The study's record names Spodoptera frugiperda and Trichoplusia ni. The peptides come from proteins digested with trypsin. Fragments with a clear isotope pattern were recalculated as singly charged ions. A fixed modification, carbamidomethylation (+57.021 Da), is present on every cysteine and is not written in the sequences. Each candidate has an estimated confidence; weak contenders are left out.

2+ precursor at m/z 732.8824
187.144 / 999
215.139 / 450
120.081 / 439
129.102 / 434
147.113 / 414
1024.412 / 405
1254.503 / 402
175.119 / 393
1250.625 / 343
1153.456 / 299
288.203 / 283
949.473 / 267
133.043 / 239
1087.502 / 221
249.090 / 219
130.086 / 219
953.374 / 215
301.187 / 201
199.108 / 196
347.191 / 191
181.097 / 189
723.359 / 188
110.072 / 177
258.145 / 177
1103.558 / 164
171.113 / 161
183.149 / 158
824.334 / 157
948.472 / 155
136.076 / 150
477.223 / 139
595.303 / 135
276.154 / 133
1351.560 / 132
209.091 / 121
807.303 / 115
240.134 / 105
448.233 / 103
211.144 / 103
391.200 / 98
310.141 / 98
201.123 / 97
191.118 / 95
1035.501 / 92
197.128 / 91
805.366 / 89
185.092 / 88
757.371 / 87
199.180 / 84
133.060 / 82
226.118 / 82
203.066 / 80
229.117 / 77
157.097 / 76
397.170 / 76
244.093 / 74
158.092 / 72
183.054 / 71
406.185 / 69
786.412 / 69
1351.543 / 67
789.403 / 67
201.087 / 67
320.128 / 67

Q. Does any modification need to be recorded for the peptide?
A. No, none.

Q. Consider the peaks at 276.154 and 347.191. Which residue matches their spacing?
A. For a gap of 71.037, the match is alanine (A), with residue mass 71.037.

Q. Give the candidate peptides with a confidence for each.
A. TIFGEKDDLVAEK (confidence 0.99)

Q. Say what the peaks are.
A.
147.113,y1 +K
276.154,y2 +E
347.191,y3 +A
789.403,y7
1103.558,y10 +GEK
1250.625,y11 +F
215.139,b2 +TI
595.303,b11++
129.102,y1-H2O
130.086,y1-NH3
258.145,y2-H2O
197.128,b2-H2O
187.144,a2
120.081,imm F

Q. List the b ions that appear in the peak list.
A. b2 and b11.